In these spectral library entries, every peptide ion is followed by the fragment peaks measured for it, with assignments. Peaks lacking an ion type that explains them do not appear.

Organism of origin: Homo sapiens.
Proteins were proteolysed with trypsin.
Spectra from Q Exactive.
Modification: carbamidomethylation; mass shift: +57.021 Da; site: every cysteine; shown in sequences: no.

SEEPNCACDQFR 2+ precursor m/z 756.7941
120.080	29	imm(F)
158.092	18	y(1)-NH3
175.119	126	y(1)
189.087	204	a(2)
199.070	22	b(2)-H2O
217.082	297	b(2)
322.186	48	y(2)
328.113	21	b(3)-H2O
346.125	35	b(3)
372.134	38	int PNC
443.168	19	int PNCA
450.246	118	y(3)
565.272	97	y(4)
718.232	19	int PNCACD
725.302	204	y(5)
796.339	222	y(6)
956.370	140	y(7)
1070.405	121	y(8)
1150.442	87	y(9)-NH3
1167.465	999	y(9)
1296.516	25	y(10)
Estimated probability: 99%

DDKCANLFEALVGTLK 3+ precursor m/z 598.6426
120.080	999	imm(F)
129.101	315	y(1)-H2O
130.086	82	y(1)-NH3
133.042	37	imm(C(cam))
147.112	147	y(1)
201.122	49	y(4)-NH3++
258.143	42	int VGT
260.195	48	y(2)
284.195	43	int ALV
348.154	40	int FEA
352.635	64	b(6)++
359.154	52	b(3)
361.243	40	y(3)
400.252	57	y(4)-H2O
418.263	234	y(4)
517.330	286	y(5)
590.224	33	b(5)
630.416	220	y(6)
687.239	76	b(6)-NH3
701.451	352	y(7)
704.264	203	b(6)
789.351	86	a(7)
799.338	33	b(7)-H2O
800.317	129	b(7)-NH3
817.348	66	b(7)
830.492	546	y(8)
977.565	145	y(9)
Estimated probability: 99%

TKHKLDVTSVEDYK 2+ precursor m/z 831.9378
110.072	232	imm(H)
129.102	572	y(1)-H2O
136.076	83	imm(Y)
147.113	163	y(1)
212.139	80	b(2)-H2O
230.150	185	b(2)
266.161	370	int KH
292.165	36	y(2)-H2O
310.176	542	y(2)
339.214	13	a(3)
344.145	10	int VED
349.198	234	b(3)-H2O
367.208	133	b(3)
379.243	12	int HKL
425.201	122	y(3)
494.270	34	int HKLD
495.302	91	b(4)
536.235	17	y(4)-H2O
554.247	91	y(4)
590.376	47	b(5)-H2O
608.387	108	b(5)
619.837	11	b(11)++
653.318	26	y(5)
668.349	12	b(12)-H2O++
723.413	60	b(6)
740.348	86	y(6)
822.483	70	b(7)
841.390	142	y(7)
923.529	13	b(8)
940.459	162	y(8)
1055.486	293	y(9)
1150.567	41	y(10)-H2O
1168.570	549	y(10)
1238.672	52	b(11)
1296.667	571	y(11)
1353.701	471	b(12)
1415.721	64	y(12)-H2O
1433.725	999	y(12)
1516.760	157	b(13)
1561.818	74	y(13)
Estimated probability: 99%